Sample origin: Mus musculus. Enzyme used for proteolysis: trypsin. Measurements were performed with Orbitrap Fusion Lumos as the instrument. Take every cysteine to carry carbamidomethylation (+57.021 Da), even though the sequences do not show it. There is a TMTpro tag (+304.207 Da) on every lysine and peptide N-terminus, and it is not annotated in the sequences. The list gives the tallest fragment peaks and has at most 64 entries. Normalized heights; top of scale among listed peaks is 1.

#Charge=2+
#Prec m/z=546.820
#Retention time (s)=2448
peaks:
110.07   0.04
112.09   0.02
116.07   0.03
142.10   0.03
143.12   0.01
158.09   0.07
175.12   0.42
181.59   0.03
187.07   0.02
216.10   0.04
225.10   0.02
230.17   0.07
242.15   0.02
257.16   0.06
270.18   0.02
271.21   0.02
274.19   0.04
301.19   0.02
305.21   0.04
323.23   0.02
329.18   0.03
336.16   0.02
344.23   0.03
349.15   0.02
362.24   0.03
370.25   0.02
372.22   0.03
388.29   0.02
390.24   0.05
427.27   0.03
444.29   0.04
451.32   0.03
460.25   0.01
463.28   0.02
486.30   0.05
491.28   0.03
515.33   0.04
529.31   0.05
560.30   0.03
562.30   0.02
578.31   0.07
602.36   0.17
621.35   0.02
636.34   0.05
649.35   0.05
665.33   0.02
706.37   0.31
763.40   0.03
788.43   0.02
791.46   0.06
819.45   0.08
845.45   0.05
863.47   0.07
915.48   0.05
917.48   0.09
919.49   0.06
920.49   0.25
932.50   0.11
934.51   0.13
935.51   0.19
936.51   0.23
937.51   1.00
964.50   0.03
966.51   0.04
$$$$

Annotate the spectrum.
- 175.12: y1
- 274.19: y2
- 444.29: y4
- 515.33: y5
- 602.36: y6
- 362.24: b1
- 491.28: b2
- 578.31: b3
- 649.35: b4
- 706.37: b5
- 819.45: b6
- 158.09: y1-NH3
- 257.16: y2-NH3
- 370.25: y3-NH3
- 427.27: y4-NH3
- 560.30: b3-H2O
- 463.28: a2
- 621.35: a4
- 791.46: a6
- 216.10: internal SAG
- 242.15: internal AGL
- 270.18: internal GLV
- 329.18: internal SAGL
- 112.09: Imm-R-NH3
- 305.21: cleaved tag

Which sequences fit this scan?
* GESAGLVR (prob. 0.99)

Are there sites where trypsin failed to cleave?
No.

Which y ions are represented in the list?
y1, y2, y4, y5 and y6.

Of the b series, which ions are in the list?
b1, b2, b3, b4, b5 and b6.

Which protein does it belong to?
Inter-alpha-trypsin inhibitor heavy chain H1 (Itih1, Q61702), residues 127 to 134 (shared; other genes: 1).